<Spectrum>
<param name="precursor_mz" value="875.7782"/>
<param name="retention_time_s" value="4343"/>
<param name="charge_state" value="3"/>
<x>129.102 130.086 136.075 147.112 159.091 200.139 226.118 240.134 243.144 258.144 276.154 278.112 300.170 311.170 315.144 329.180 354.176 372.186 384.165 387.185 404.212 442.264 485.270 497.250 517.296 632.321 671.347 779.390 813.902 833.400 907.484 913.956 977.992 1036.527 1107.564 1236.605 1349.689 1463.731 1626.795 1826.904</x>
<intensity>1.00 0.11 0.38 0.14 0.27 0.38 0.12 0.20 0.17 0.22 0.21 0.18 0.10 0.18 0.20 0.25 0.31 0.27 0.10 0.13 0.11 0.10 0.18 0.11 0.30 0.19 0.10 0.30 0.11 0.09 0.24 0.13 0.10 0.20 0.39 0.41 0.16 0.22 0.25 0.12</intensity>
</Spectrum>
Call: [Carbamyl]-AKELWQSIYNLEAEKFDLQEK - 99%
Modified residues: carbamylation on the N-terminus | Elemental formula: C119H181N29O38 | Share of listed intensity explained: 89% | Bonds covered: 18 of 20 | Protein's organism: Homo sapiens
Assignments:
* 129.102 = y1-H2O
* 1236.605 = y10
* 1107.564 = y9
* 136.075 = imm Y
* 354.176 = b3-H2O
* 779.390 = y6
* 517.296 = y4
* 159.091 = imm W
* 372.186 = b3
* 329.180 = internal QSI
* 1626.795 = y13
* 907.484 = y7
* 258.144 = y2-H2O
* 1463.731 = y12
* 276.154 = y2
* 315.144 = internal WQ
* 1036.527 = y8
* 632.321 = y5
* 485.270 = b4
* 278.112 = internal YN
* 311.170 = internal QSI-H2O
* 243.144 = b2
* 1349.689 = y11
* 147.112 = y1
* 913.956 = y15++
* 387.185 = y3-NH3
* 226.118 = b2-NH3
* 1826.904 = y15
* 404.212 = y3
* 813.902 = y13++
* 130.086 = y1-NH3
* 671.347 = b5
* 977.992 = y16++
* 300.170 = internal LW

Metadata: Taxon: Homo sapiens. For digestion, trypsin was used. Fragmentation technique: HCD.